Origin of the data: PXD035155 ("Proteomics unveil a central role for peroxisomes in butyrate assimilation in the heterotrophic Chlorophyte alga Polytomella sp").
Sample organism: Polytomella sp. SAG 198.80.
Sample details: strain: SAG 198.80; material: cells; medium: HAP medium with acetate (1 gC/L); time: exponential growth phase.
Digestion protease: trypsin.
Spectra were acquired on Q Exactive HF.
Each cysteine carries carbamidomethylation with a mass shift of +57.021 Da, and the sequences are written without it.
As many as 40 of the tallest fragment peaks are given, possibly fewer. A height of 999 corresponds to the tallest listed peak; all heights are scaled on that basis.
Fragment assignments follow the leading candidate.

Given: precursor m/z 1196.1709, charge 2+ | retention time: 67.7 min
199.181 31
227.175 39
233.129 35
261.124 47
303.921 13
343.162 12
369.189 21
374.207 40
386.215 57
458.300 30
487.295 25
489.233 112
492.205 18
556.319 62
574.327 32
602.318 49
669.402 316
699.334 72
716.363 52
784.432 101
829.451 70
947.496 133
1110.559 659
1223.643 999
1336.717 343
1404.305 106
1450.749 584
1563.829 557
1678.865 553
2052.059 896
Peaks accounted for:
- y3 +PNR, 386.215
- y5 +GL, 556.319
- y6 +L, 669.402
- y7 +D, 784.432
- y8 +Y, 947.496
- y9 +Y, 1110.559
- y10 +L, 1223.643
- y11 +I, 1336.717
- y12 +N, 1450.749
- y13 +L, 1563.829
- y14 +D, 1678.865
- y17 +PYL, 2052.059
- b2 +LI, 227.175
- y3-17, 369.189
- a2, 199.181
- PY-28 internal, 233.129
- PY internal, 261.124
- DLN internal, 343.162
- LPY internal, 374.207
- PYLD internal, 489.233
- PYLDL internal, 602.318
- PYLDLN internal, 716.363
Interpretation: LILPYLDLNILYYDLGLPNR, 0.99
PTMs: none | Calculated monoisotopic mass: 2390.3250 Da | Mass error: +1.0 ppm | Precursor neutral mass: 2390.327 Da